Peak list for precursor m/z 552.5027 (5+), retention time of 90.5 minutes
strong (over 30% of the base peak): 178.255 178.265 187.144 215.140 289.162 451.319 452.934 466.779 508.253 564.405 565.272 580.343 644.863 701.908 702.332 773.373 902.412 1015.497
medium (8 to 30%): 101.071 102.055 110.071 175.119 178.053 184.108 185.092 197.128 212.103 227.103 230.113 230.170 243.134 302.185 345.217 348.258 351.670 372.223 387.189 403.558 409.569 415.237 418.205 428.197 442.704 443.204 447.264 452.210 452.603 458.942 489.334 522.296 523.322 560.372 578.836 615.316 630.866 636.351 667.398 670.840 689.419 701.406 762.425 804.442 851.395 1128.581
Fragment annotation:
101.071	immonium Q
102.055	immonium E
110.071	immonium H
175.119	y1
184.108	b3-H2O++
187.144	internal-TL-CO
197.128	internal-TL-H2O
212.103	internal-QT-H2O
215.140	internal-TL
230.113	internal-QT
243.134	internal-EL
289.162	y2
351.670	y5++
387.189	y6++
418.205	y3
442.704	y7-H2O++
466.779	b5++
508.253	y8++
523.322	b6++
565.272	y4
580.343	b7++
615.316	y10++
636.351	b8-NH3++
644.863	b8++
670.840	y11-NH3++
701.406	b9++
702.332	y5
773.373	y6
902.412	y7
1015.497	y8
1128.581	y9
Peptide: RVEK[TMTpro]DLNELQTLIEAHFENR [very high]
Chemical formula: C114[13C]7H197N33[15N]2O38; Calculated monoisotopic mass: 2757.4734 Da; Precursor error: +1.3 ppm; Explained intensity: 55%; Bond coverage: 15 of 19; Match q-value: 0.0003; Protein match: Troponin T, cardiac muscle (Tnnt2, P50752); Location: 107-126; Taxon: Mus musculus; Order not fixed by the main ion series: R1-D5

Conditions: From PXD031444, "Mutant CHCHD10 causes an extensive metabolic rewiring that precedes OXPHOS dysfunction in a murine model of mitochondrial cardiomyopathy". This sample is of Mus musculus origin. The proteins had been digested by trypsin. MS2 spectra: HCD, acquired on Orbitrap Fusion Lumos.